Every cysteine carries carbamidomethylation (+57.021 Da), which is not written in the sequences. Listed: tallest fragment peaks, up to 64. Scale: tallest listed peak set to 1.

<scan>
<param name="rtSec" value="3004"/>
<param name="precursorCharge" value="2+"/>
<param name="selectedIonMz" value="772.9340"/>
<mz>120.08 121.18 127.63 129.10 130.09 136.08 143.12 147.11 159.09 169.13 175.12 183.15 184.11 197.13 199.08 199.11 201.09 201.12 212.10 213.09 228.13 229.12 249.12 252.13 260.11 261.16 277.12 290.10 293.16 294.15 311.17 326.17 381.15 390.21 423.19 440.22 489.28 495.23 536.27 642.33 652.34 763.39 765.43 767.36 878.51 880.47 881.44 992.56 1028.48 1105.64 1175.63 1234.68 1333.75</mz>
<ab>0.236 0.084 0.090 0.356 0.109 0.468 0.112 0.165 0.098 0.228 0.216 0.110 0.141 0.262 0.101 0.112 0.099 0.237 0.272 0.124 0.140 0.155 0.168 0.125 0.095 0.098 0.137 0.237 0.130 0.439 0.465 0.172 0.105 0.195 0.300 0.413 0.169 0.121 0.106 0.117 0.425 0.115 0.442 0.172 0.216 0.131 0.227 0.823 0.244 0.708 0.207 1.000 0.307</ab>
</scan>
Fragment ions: 175.12 is y1 +R; 390.21 is y3 +QS; 489.28 is y4 +V; 652.34 is y5 +Y; 765.43 is y6 +L; 878.51 is y7 +L; 992.56 is y8 +N; 1105.64 is y9 +I; 1234.68 is y10 +E; 1333.75 is y11 +V; 212.10 is b2 +NP; 311.17 is b3 +V; 440.22 is b4 +E; 293.16 is b3-H2O; 294.15 is b3-NH3; 423.19 is b4-NH3; 536.27 is b5-NH3; 763.39 is b7-NH3; 184.11 is a2; 169.13 is int(PV-CO); 197.13 is int(PV); 201.12 is int(VE-CO); 228.13 is int(IN); 229.12 is int(VE); 326.17 is int(PVE); 136.08 is imm(Y)
Top candidate: NPVEINLLYVQSR, high, 99%
Chemical formula: C69H113N19O21 | Precursor mass error: +11.4 ppm | Share of listed intensity explained: 68% | Bond coverage: 10 of 12 | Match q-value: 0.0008 | Measured neutral mass: 1543.853 Da | Residues whose order the peaks leave open: N1-P2, Q11-S12

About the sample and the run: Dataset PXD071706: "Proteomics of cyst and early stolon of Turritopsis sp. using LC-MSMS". Sample conditions: organism: Turritopsis sp; material: early stolon; treatment: mechanical injury. The digestion used trypsin. Instrument: LTQ Orbitrap, HCD.